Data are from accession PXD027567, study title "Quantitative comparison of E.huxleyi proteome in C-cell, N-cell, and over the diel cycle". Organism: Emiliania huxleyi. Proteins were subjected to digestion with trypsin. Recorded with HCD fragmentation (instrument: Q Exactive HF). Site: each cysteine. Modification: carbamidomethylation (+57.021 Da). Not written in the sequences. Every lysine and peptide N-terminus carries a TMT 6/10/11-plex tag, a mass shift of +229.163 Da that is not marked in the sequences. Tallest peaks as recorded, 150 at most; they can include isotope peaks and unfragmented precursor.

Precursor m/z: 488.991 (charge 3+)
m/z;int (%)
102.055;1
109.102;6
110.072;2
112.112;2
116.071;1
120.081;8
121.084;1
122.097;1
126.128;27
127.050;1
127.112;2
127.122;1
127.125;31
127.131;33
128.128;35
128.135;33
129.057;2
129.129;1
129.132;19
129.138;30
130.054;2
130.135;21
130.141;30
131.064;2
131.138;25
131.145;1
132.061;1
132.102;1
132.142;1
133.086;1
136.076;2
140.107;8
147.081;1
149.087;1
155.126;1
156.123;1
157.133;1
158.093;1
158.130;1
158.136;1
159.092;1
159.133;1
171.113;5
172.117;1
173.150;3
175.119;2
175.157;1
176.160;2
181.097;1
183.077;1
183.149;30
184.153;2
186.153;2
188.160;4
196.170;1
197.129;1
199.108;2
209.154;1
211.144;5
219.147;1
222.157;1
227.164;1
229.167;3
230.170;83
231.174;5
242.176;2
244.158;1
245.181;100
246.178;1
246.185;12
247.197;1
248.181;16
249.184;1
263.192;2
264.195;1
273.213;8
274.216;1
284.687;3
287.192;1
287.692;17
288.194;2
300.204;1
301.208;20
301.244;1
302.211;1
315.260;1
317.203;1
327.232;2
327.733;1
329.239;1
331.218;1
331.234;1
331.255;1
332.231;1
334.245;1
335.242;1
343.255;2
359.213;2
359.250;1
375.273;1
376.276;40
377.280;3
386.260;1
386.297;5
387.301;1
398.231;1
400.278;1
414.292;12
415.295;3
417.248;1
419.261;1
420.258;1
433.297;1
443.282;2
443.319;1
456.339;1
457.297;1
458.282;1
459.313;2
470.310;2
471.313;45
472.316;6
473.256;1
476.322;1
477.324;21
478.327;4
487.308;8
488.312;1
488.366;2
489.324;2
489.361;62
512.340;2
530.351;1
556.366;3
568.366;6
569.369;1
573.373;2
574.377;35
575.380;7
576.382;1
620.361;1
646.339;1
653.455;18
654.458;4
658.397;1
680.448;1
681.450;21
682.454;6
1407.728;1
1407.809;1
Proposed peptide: AIGPIPLPTK (99%)
Modified residues: only the fixed ones; Explained intensity: 64%; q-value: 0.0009; Protein match: Small ribosomal subunit protein uS10c (rps10, Q4G341); Protein positions: 36-45; Neutral mass: 1463.951 Da
Peak assignments: 376.276 -> y1 | 477.324 -> y2 | 574.377 -> y3 | 287.692 -> y3^2+ | 301.208 -> b1 | 414.292 -> b2 | 471.313 -> b3 | 568.366 -> b4 | 681.450 -> b5 | 359.250 -> y1-NH3 | 459.313 -> y2-H2O | 556.366 -> y3-H2O | 273.213 -> a1 | 386.297 -> a2 | 443.319 -> a3 | 653.455 -> a5 | 230.170 -> tag ion | 126.128 -> reporter | 127.122 -> reporter | 127.125 -> reporter | 127.131 -> reporter | 128.128 -> reporter | 128.135 -> reporter | 129.129 -> reporter | 129.132 -> reporter | 129.138 -> reporter | 130.135 -> reporter | 130.141 -> reporter | 131.138 -> reporter | 131.145 -> reporter | 231.174 -> tag ion iso1 | 274.216 -> a1 iso1 | 288.194 -> y3^2+ iso1 | 302.211 -> b1 iso1 | 377.280 -> y1 iso1 | 387.301 -> a2 iso1 | 415.295 -> b2 iso1 | 472.316 -> b3 iso1 | 478.327 -> y2 iso1 | 569.369 -> b4 iso1 | 575.380 -> y3 iso1 | 576.382 -> y3 iso2 | 654.458 -> a5 iso1 | 682.454 -> b5 iso1